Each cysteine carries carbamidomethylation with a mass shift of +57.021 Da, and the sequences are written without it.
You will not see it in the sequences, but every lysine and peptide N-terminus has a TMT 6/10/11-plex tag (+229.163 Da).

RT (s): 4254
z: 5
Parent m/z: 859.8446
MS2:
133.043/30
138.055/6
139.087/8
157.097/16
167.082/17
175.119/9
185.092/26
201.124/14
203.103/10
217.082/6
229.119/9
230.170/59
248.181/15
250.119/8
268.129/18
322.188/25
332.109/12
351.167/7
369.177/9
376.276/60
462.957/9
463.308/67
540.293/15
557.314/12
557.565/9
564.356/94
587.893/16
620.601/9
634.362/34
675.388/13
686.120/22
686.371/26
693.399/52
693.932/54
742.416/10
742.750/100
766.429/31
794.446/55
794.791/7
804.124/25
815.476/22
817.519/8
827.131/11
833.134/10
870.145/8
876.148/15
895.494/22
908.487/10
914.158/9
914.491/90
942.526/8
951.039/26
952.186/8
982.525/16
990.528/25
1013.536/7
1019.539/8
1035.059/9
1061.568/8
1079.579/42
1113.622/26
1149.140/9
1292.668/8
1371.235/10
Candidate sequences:
1. KTEKPDQDRDPIDALSEDLDSCPSTTETSK - 99%
Chemical formula: C169[13C]16H304N42[15N]4O67S | Share of listed intensity explained: 82% | Cleavages seen: 22 of 29 | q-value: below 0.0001 | Protein: Calpastatin (Cast, P51125) | Residues: 715-744 | Observed mass: 4294.187 Da | Order not shown by the fragments: K1-E3, P5-D6, Q7-D8, R9-D10, P11-D13
Peak labels: 742.75 b13^3+, 564.36 y3, 914.49 b18^3+, 463.31 y2, 376.28 y1, 230.17 intact tag, 794.45 y5, 693.93 b6^2+, 693.40 y4, 1079.58 y8, 634.36 b10^3+, 766.43 b14^3+, 133.04 immonium C(cam), 951.04 b10^2+, 1113.62 b13^2+, 185.09 internal-PS, 990.53 b20^3+, 804.12 b15^3+, 895.49 y6, 815.48 b8^2+, 167.08 internal-PS-H2O, 587.89 b4^2+, 982.53 y7, 157.10 internal-PS-CO, 876.15 b17^3+, 540.29 y8^2+, 201.12 internal-LS, 675.39 y4-H2O, 332.11 internal-SED, 833.13 b16^3+, 1371.24 b18^2+, 203.10 internal-TT, 1149.14 b14^2+, 462.96 b6^3+, 229.12 internal-ID, 817.52 b3, 1061.57 y8-H2O, 942.53 b10-NH3^2+, 952.19 b19^3+, 1019.54 b21^3+, 217.08 internal-SE

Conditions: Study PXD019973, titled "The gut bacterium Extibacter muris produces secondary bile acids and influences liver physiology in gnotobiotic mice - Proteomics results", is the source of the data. Sample: Mus musculus. Experimental condition: material: liver. The enzyme used for digestion was trypsin. The peptides were measured on Q Exactive HF.